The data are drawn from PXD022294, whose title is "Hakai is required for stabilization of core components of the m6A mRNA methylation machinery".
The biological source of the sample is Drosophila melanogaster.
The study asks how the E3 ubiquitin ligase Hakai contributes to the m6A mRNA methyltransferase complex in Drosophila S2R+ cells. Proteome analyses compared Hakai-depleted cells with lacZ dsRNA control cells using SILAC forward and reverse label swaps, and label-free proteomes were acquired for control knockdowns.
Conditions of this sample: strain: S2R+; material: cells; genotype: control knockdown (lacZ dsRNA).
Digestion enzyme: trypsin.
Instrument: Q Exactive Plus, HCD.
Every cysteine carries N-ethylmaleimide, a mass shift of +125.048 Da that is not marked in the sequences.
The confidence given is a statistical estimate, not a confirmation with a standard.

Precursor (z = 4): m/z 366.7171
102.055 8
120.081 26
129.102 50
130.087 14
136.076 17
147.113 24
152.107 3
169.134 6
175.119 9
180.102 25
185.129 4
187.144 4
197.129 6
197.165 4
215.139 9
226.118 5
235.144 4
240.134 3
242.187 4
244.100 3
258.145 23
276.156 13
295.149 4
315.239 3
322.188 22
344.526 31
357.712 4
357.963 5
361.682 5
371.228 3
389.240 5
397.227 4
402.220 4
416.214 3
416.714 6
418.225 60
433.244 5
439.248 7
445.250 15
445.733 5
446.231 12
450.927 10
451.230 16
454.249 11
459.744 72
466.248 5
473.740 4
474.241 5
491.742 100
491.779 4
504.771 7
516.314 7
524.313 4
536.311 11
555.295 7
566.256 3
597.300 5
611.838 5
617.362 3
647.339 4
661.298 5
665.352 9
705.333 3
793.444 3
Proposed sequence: IKLTTNKEFLEK - 99%
Formula: C67H114N16O20; Monoisotopic mass: 1462.8395 Da; Error: -0.2 ppm; Explained intensity: 33%; Bond coverage: 11 of 11; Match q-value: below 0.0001; Source protein: Pyruvate kinase (Pyk, O62619); Position in protein: 143-154; Precursor neutral mass: 1462.839 Da; Order not shown by the fragments: none
Annotation:
147.113 → y1
276.156 → y2
389.240 → y3
536.311 → y4
665.352 → y5
793.444 → y6
397.227 → y6^2
454.249 → y7^2
504.771 → y8^2
555.295 → y9^2
611.838 → y10^2
450.927 → y11^3
242.187 → b2
129.102 → y1-H2O
130.087 → y1-NH3
258.145 → y2-H2O
371.228 → y3-H2O
647.339 → y5-H2O
445.733 → y7-NH3^2
169.134 → b3-H2O^2
102.055 → imm E
120.081 → imm F